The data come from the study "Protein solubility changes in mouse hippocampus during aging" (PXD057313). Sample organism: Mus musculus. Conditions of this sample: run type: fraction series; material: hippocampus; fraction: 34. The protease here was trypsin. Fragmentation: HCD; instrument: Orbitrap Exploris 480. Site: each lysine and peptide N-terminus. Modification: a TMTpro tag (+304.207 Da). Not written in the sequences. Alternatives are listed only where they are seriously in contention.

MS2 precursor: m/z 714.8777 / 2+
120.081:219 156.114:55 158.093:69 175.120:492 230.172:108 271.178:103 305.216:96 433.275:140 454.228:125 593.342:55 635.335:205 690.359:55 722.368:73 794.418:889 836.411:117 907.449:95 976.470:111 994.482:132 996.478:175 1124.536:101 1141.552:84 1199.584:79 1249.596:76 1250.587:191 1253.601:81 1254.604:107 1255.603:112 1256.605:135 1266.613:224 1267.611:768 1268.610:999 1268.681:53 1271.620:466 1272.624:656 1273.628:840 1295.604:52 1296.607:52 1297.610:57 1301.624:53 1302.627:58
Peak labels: 175.120 is y1 | 593.342 is y5 | 794.418 is y7 | 996.478 is y9 | 433.275 is b1 | 635.335 is b3 | 722.368 is b4 | 836.411 is b5 | 907.449 is b6 | 994.482 is b7 | 1141.552 is b8 | 158.093 is y1-NH3 | 271.178 is y2-NH3 | 690.359 is y6-NH3 | 976.470 is b7-H2O | 120.081 is immonium F | 305.216 is cleaved tag
Sequences that fit:
#1 QSDSNASFLR: 99%
Modified residues: only the fixed ones
Calculated mass: 1427.7329 Da
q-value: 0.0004